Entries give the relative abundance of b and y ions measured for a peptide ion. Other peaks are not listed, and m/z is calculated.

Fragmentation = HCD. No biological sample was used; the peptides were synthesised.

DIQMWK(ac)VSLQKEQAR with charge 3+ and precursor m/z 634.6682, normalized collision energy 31
175.119 9 y(1)
229.118 31 b(2)
357.177 37 b(3)
374.215 11 y(3)
480.267 25 y(8) 2+
503.257 18 y(4)
529.801 25 y(9) 2+
614.854 57 y(10) 2+
631.352 23 y(5)
707.894 100 y(11) 2+
759.411 27 y(6)
773.414 81 y(12) 2+
828.924 51 b(13) 2+
837.443 35 y(13) 2+
872.495 12 y(7)
959.527 79 y(8)
1058.595 52 y(9)
1228.701 17 y(10)
1414.780 5 y(11)

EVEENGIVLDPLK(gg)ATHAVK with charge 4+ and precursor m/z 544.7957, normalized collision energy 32
147.113 8 y(1)
229.118 11 b(2)
246.181 4 y(2)
317.218 5 y(3)
358.161 3 b(3)
360.217 7 y(9) 3+
434.754 3 y(7) 2+
454.277 6 y(4)
487.203 2 b(4)
491.296 5 y(8) 2+
539.822 100 y(9) 2+
555.325 8 y(5)
597.336 37 y(10) 2+
626.362 17 y(6)
653.878 22 y(11) 2+
658.268 19 b(6)
703.412 34 y(12) 2+
771.352 5 b(7)
788.464 2 y(14) 2+
845.486 2 y(15) 2+
868.500 14 y(7)
981.584 4 y(8)
1078.637 13 y(9)
1193.664 7 y(10)

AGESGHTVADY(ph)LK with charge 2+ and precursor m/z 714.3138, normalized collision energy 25
147.113 48 y(1)
260.197 24 y(2)
503.227 58 y(3)
513.736 27 y(8) 2+
539.221 54 b(6)
542.247 42 y(9) 2+
584.719 26 b(11) 2+
585.763 100 y(10) 2+
618.253 24 y(4)
640.269 33 b(7)
650.284 25 y(11) 2+
678.795 41 y(12) 2+
689.291 83 y(5)
739.337 47 b(8)
788.359 51 y(6)
810.374 27 b(9)
889.407 72 y(7)
925.401 51 b(10)
1026.466 36 y(8)
1083.487 24 y(9)
1168.431 41 b(11)
1170.519 10 y(10)
1281.515 63 b(12)

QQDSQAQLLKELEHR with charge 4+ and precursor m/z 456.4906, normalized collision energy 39
156.593 4 y(2) 2+
175.119 57 y(1)
257.124 8 b(2)
277.656 1 y(4) 2+
312.178 87 y(2)
372.151 4 b(3)
406.225 33 y(6) 2+
441.220 25 y(3)
459.183 13 b(4)
462.767 19 y(7) 2+
519.309 9 y(8) 2+
554.305 61 y(4)
583.338 2 y(9) 2+
587.242 9 b(5)
618.857 9 y(10) 2+
683.347 100 y(5)
811.442 69 y(6)
924.526 29 y(7)
1037.610 10 y(8)

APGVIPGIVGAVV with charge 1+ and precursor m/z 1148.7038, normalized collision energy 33
169.097 6 b(2)
217.155 4 y(2)
226.119 14 b(3)
288.192 1 y(3)
325.187 90 b(4)
345.213 1 y(4)
438.271 83 b(5)
444.282 10 y(5)
535.324 3 b(6)
592.345 27 b(7)
705.429 26 b(8)
711.440 100 y(8)
804.498 13 b(9)
824.524 7 y(9)
861.519 5 b(10)
932.556 8 b(11)
1031.625 4 b(12)
1077.667 1 y(12)

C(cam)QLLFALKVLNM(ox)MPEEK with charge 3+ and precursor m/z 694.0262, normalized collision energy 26
147.113 8 y(1)
203.103 8 y(3) 2+
276.155 11 y(2)
289.096 86 b(2)
402.181 61 b(3)
502.251 25 y(4)
515.265 19 b(4)
537.312 8 b(9) 2+
617.812 11 y(10) 2+
633.291 8 y(5)
662.333 6 b(5)
674.354 14 y(11) 2+
709.873 36 y(12) 2+
724.394 6 b(12) 2+
733.370 8 b(6)
780.327 8 y(6)
783.407 97 y(13) 2+
839.949 83 y(14) 2+
846.454 8 b(7)
894.370 22 y(7)
896.491 100 y(15) 2+
960.520 6 y(16) 2+
1007.454 19 y(8)
1073.618 3 b(9)
1106.522 14 y(9)
1234.617 3 y(10)

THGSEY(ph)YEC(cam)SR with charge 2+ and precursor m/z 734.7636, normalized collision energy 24
175.119 1 y(1)
239.114 77 b(2)
296.135 9 b(3)
383.167 5 b(4)
422.182 5 y(3)
512.210 10 b(5)
551.224 4 y(4)
684.240 33 y(10) 2+
918.303 2 b(7)
957.317 15 y(6)
1047.346 3 b(8)
1086.360 4 y(7)
1173.392 13 y(8)
1230.413 100 y(9)

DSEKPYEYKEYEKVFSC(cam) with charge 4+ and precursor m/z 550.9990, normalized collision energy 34
179.048 100 y(1)
203.066 11 b(2)
266.081 23 y(2)
332.109 2 b(3)
413.149 4 y(3)
557.257 2 b(5)
581.264 3 y(13) 3+
595.282 2 y(9) 2+
596.949 1 b(14) 3+
623.962 2 y(14) 3+
635.285 2 b(10) 2+
640.312 5 y(5)
674.983 2 b(16) 3+
676.813 3 y(10) 2+
695.987 2 y(16) 3+
720.320 1 b(6)
741.334 1 y(11) 2+
769.355 2 y(6)
781.338 2 b(12) 2+
845.386 2 b(13) 2+
849.362 3 b(7)
871.393 9 y(13) 2+
932.418 2 y(7)
1012.426 2 b(8)
1061.461 2 y(8)

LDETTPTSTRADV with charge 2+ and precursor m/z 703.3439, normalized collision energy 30
229.118 20 b(2)
358.161 9 b(3)
423.719 10 y(8) 2+
459.209 5 b(4)
460.251 1 y(4)
474.243 2 y(9) 2+
560.256 3 b(5)
561.299 2 y(5)
648.331 5 y(6)
749.379 5 y(7)
846.432 100 y(8)
947.479 18 y(9)
1048.527 12 y(10)
1177.570 4 y(11)
1292.596 3 y(12)

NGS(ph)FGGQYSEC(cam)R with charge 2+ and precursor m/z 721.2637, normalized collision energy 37
172.072 15 b(2)
175.119 35 y(1)
335.150 36 y(2)
464.192 12 y(3)
551.224 45 y(4)
552.232 6 y(9) 2+
714.288 52 y(5)
842.346 16 y(6)
899.368 55 y(7)
956.389 100 y(8)
1103.458 44 y(9)

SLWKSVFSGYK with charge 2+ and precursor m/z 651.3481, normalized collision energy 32
147.113 16 y(1)
201.123 15 b(2)
310.176 9 y(2)
367.198 10 y(3)
387.203 6 b(3)
454.230 17 y(4)
458.250 8 y(8) 2+
515.298 2 b(4)
551.290 35 y(9) 2+
601.298 22 y(5)
607.832 5 y(10) 2+
700.366 15 y(6)
787.398 100 y(7)
848.466 2 b(7)
915.493 60 y(8)
992.520 3 b(9)
1101.573 32 y(9)